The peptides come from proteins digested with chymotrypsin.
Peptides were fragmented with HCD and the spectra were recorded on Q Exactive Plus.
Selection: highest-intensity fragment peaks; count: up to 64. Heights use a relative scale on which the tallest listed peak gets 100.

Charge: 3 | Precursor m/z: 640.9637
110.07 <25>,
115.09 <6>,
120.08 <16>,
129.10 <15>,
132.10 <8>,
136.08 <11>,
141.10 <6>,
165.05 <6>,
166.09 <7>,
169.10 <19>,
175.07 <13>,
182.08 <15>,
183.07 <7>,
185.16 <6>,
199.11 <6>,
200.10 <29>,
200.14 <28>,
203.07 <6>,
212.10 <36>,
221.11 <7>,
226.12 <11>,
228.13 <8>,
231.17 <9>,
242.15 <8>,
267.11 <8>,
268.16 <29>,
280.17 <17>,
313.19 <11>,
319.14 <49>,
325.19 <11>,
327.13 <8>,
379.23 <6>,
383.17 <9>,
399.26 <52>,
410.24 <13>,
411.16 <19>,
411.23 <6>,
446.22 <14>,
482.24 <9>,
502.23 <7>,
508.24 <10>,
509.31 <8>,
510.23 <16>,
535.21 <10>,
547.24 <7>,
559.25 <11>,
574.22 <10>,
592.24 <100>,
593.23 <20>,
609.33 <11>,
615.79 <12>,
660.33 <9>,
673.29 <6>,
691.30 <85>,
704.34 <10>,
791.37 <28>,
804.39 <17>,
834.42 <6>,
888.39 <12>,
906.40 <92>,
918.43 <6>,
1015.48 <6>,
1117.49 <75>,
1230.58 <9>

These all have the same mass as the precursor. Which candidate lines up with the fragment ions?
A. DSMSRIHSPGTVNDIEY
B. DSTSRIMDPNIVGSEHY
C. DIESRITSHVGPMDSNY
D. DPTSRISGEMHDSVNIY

The answer is B. Looking at matched b and y ions, we get 2 for A, 19 for B, 1 for C and 2 for D.

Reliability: 99%
Fragment assignments: [(110.07, "imm H"), (136.08, "imm Y"), (175.07, "a2"), (182.08, "y1"), (200.14, "internal-NI-CO"), (203.07, "b2"), (212.10, "internal-PN"), (228.13, "internal-NI"), (267.11, "internal-EH"), (319.14, "y2"), (325.19, "internal-PNI"), (327.13, "internal-DPN"), (411.16, "internal-GSEH"), (502.23, "b9++"), (508.24, "y9++"), (535.21, "y4"), (547.24, "b5"), (559.25, "b10++"), (574.22, "y5-H2O"), (592.24, "y5"), (615.79, "b11++"), (660.33, "b6"), (673.29, "y6-H2O"), (691.30, "y6"), (791.37, "b7"), (804.39, "y7"), (888.39, "b8-H2O"), (906.40, "b8"), (918.43, "y8"), (1015.48, "y9"), (1117.49, "b10"), (1230.58, "b11")]